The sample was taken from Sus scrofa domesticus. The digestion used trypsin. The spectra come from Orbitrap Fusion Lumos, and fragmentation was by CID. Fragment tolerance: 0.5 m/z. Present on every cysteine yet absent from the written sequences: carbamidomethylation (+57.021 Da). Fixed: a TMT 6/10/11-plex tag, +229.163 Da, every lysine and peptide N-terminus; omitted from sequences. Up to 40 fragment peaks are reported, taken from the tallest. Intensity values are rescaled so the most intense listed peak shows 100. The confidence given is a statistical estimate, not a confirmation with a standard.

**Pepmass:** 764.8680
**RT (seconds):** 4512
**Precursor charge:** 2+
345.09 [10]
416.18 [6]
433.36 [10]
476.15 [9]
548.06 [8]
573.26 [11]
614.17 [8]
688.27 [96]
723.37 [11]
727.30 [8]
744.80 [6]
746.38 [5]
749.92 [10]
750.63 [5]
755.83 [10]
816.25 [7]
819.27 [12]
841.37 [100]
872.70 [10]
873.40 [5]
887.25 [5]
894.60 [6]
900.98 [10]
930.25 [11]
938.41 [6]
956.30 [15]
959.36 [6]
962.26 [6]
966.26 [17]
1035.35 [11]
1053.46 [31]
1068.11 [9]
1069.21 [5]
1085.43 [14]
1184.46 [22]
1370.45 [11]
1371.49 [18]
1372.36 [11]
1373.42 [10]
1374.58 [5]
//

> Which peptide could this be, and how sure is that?
DVEDMFSPFGR (confidence 99%)

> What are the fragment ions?
345.09: b1; 416.18: a2; 476.15: y4; 573.26: b3; 688.27: b4; 755.83: p-H2O 2+; 819.27: b5; 841.37: y7; 956.30: y8; 966.26: b6; 1035.35: b7-H2O; 1053.46: b7; 1085.43: y9; 1184.46: y10

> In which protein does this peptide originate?
ELAV-like protein (ELAVL1, A0A8D1MVT4), residues 121 to 131.

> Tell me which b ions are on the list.
b1, b3, b4, b5, b6 and b7.

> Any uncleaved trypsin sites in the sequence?
No missed sites.

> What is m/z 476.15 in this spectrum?
For m/z 476.15, the assignment is y4: the last 4 residues (PFGR), charge 1+.